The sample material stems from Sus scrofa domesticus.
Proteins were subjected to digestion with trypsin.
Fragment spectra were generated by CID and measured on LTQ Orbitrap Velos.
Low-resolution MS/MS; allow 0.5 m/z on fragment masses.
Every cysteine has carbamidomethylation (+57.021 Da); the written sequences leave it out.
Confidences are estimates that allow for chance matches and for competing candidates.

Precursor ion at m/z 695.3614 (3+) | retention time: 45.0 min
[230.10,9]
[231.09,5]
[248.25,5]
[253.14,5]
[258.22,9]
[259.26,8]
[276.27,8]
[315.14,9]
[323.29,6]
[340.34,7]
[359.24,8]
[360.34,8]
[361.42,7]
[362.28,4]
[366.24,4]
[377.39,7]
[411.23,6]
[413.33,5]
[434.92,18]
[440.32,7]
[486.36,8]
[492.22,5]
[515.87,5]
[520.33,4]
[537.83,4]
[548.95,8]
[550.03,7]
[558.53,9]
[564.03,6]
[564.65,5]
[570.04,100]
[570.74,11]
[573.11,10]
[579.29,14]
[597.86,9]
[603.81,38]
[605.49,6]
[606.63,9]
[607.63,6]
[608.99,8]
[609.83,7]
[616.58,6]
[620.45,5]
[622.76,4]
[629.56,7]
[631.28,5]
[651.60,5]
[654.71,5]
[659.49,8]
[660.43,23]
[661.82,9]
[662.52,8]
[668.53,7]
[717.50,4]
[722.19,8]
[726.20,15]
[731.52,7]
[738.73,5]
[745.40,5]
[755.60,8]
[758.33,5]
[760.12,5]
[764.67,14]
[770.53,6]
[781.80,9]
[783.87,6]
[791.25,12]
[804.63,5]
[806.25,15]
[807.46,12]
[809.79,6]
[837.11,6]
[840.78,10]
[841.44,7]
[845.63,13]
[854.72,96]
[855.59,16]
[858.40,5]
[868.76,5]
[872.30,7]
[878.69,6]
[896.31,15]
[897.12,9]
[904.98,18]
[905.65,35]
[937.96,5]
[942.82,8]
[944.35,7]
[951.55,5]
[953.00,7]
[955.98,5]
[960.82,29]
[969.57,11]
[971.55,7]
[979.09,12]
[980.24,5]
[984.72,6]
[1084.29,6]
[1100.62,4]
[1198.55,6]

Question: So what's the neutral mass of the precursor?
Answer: 2083.062 Da, calculated as (m/z − 1.00728) × 3.

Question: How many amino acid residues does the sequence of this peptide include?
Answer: Residues: 18.

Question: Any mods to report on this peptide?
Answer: No modification to report.

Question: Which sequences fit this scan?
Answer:
#1 QFTPCQLLIDHASSPNKK (high, 99%)

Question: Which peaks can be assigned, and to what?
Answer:
* 258.22 = y2-NH3 or b2-H2O
* 276.27 = b2
* 434.92 = y8++
* 486.36 = y4
* 492.22 = y9++
* 548.95 = y10++
* 570.04 = y15+++
* 573.11 = y5
* 603.81 = y16+++
* 605.49 = y11++
* 608.99 = b10++
* 660.43 = y6
* 661.82 = y12++
* 726.20 = y13++
* 731.52 = y7
* 806.25 = y14++
* 845.63 = y15-H2O++
* 854.72 = y15++
* 858.40 = b7-NH3
* 904.98 = y16++
* 905.65 = b16++
* 969.57 = b17++ or y17-H2O++